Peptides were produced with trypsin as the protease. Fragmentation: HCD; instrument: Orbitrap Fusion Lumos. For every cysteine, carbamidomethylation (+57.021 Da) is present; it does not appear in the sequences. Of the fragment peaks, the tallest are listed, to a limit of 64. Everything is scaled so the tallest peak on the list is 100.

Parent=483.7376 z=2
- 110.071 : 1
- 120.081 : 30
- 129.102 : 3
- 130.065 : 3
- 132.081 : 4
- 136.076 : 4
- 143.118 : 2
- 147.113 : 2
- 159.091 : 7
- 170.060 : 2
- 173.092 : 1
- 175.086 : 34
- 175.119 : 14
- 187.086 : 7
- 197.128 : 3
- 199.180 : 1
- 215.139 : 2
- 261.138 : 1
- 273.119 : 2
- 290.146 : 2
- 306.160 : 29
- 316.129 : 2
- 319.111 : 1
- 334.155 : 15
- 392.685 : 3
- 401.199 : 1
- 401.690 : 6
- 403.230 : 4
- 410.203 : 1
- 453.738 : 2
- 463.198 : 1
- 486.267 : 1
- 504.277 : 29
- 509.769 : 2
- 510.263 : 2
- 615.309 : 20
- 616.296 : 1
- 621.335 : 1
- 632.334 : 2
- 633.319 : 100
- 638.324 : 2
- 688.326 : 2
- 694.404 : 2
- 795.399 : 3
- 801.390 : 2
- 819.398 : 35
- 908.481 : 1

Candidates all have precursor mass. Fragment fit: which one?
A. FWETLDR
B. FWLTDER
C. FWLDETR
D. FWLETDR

A.

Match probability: 99%
Fragment ions: {"imm. F": 120.081, "imm. W": 159.091, "y1": 175.119, "internal TL-H2O": 197.128, "internal TL": 215.139, "y2-NH3": 273.119, "y2": 290.146, "a2": 306.160, "internal WE": 316.129, "b2": 334.155, "y6-H2O^2+": 401.199, "y6-NH3^2+": 401.690, "y3": 403.230, "y6^2+": 410.203, "b3": 463.198, "y4-H2O": 486.267, "y4": 504.277, "y5-H2O": 615.309, "y5-NH3": 616.296, "y5": 633.319, "y6-H2O": 801.390, "y6": 819.398}